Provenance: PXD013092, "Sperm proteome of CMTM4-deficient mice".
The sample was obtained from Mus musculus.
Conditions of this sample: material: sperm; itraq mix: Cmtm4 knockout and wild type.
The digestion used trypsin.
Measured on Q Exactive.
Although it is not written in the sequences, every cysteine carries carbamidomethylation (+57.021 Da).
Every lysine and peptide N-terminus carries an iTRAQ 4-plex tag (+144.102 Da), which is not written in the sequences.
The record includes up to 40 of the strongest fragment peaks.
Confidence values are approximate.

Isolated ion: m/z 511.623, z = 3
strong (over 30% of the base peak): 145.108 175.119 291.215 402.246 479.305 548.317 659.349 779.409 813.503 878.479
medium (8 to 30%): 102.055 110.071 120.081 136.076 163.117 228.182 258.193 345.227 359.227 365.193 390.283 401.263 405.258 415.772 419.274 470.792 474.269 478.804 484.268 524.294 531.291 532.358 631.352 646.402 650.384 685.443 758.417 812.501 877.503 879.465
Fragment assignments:
  291.215 y(1) +K
  419.274 y(2) +Q
  532.358 y(3) +L
  646.402 y(4) +N
  345.227 b(2) +SL
  474.269 b(3) +E
  531.291 b(4) +G
  659.349 b(5) +Q
  758.417 b(6) +V
  401.263 y(2)-H2O
  402.246 y(2)-NH3
  631.352 a(5)
  102.055 Imm-E
  145.108 intact tag
Ranked matches: {"SLEGQVENLQK": "secure"}
Modified residues: only the fixed ones
Share of listed intensity explained: 42%
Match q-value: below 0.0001
Source protein: Nucleoprotein TPR (Tpr, F6ZDS4)
Species: Mus musculus
Precursor neutral mass: 1531.847 Da
Order taken from the database: S1-L2